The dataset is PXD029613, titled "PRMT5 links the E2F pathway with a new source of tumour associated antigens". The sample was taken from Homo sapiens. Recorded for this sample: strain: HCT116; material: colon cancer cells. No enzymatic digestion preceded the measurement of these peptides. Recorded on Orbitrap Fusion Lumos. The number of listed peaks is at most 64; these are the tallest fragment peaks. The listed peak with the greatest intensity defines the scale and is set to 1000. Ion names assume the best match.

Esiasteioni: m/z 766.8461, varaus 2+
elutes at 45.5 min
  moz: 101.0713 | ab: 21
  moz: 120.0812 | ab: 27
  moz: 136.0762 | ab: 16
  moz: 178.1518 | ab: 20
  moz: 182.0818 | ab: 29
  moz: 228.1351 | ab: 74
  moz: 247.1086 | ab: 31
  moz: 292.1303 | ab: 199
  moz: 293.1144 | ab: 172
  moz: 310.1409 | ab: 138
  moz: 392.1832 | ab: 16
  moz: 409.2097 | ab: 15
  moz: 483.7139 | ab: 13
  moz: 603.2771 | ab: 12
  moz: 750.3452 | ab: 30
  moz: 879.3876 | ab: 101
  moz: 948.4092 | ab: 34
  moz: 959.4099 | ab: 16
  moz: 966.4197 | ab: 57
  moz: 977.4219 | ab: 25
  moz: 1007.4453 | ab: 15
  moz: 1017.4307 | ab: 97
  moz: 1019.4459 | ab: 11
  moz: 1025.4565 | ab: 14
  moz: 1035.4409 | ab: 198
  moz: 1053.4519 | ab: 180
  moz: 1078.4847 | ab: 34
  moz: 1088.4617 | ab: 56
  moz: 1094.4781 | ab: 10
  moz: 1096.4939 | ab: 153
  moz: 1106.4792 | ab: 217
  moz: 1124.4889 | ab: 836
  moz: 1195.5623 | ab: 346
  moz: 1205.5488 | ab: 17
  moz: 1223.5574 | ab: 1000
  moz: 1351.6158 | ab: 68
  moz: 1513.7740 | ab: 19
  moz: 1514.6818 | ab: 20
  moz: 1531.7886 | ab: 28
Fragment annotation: 182.0818 y1 | 310.1409 y2 | 409.2097 y3 | 750.3452 b6 | 879.3876 b7 | 966.4197 b8 | 483.7139 b8 2+ | 1053.4519 b9 | 1124.4889 b10 | 1223.5574 b11 | 1351.6158 b12 | 292.1303 y2-H2O | 293.1144 y2-NH3 | 392.1832 y3-NH3 | 948.4092 b8-H2O | 1035.4409 b9-H2O | 1106.4792 b10-H2O | 1205.5488 b11-H2O | 1025.4565 a9 | 1096.4939 a10 | 1195.5623 a11 | 228.1351 int VQ | 101.0713 imm. Q | 120.0812 imm. F | 136.0762 imm. Y
Likeliest peptide: FSERTEESSAVQY
Match probability: 99%
Lower-ranked matches: none close
Modifications: none; Molecular formula: C65H97N17O26; Theoretical neutral mass: 1531.6791 Da; Cleavages seen: 7 of 12; Protein match: Histone-arginine methyltransferase CARM1 (CARM1, Q86X55); Position in protein: 137-149; Protein's organism: Homo sapiens; Measured neutral mass: 1531.678 Da